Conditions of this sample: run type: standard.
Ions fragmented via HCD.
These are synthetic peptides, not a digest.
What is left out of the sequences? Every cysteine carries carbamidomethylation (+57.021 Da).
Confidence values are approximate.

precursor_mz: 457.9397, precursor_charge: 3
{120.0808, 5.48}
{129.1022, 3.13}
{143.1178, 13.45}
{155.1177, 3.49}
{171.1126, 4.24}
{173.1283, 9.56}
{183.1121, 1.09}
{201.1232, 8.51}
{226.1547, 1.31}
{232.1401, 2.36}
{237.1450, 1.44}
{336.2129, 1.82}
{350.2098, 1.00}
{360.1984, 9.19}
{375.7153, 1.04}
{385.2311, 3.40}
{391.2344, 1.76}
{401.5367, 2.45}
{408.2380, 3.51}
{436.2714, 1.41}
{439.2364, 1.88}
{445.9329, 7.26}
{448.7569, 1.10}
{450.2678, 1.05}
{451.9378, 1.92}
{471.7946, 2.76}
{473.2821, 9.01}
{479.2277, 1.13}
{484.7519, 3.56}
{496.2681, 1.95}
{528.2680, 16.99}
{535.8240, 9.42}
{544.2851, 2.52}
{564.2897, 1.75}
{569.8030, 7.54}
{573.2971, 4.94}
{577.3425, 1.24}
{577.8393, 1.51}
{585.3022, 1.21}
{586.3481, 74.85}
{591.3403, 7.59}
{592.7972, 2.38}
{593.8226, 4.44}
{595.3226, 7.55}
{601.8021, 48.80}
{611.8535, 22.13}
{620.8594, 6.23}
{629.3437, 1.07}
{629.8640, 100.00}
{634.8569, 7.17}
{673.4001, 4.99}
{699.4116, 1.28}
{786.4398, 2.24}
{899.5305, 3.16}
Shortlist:
* LSTQRISLLQGR | confident, 99%
Modified residues: none
Chemical formula: C58H106N20O18
Theoretical neutral mass: 1370.7994 Da
Precursor error: -1.5 ppm
Observed mass: 1370.797 Da
Residues whose order the peaks leave open: R5-I6, G11-R12
What each peak is:
{120.0808, 5.48} unassigned
{129.1022, 3.13} unassigned
{143.1178, 13.45} unassigned
{155.1177, 3.49} unassigned
{171.1126, 4.24} unassigned
{173.1283, 9.56} a2
{183.1121, 1.09} b2-H2O
{201.1232, 8.51} b2
{226.1547, 1.31} unassigned
{232.1401, 2.36} y2
{237.1450, 1.44} y4++
{336.2129, 1.82} unassigned
{350.2098, 1.00} b6++
{360.1984, 9.19} y3
{375.7153, 1.04} unassigned
{385.2311, 3.40} y7-NH3++
{391.2344, 1.76} y10+++
{401.5367, 2.45} unassigned
{408.2380, 3.51} unassigned
{436.2714, 1.41} unassigned
{439.2364, 1.88} unassigned
{445.9329, 7.26} unassigned
{448.7569, 1.10} unassigned
{450.2678, 1.05} b8++
{451.9378, 1.92} p-H2O+++
{471.7946, 2.76} y8++
{473.2821, 9.01} y4
{479.2277, 1.13} unassigned
{484.7519, 3.56} unassigned
{496.2681, 1.95} unassigned
{528.2680, 16.99} unassigned
{535.8240, 9.42} y9++
{544.2851, 2.52} unassigned
{564.2897, 1.75} unassigned
{569.8030, 7.54} unassigned
{573.2971, 4.94} unassigned
{577.3425, 1.24} y10-H2O++
{577.8393, 1.51} y10-NH3++
{585.3022, 1.21} unassigned
{586.3481, 74.85} y10++
{591.3403, 7.59} unassigned
{592.7972, 2.38} unassigned
{593.8226, 4.44} unassigned
{595.3226, 7.55} unassigned
{601.8021, 48.80} unassigned
{611.8535, 22.13} unassigned
{620.8594, 6.23} y11-H2O++
{629.3437, 1.07} unassigned
{629.8640, 100.00} y11++
{634.8569, 7.17} unassigned
{673.4001, 4.99} y6
{699.4116, 1.28} b6
{786.4398, 2.24} b7
{899.5305, 3.16} b8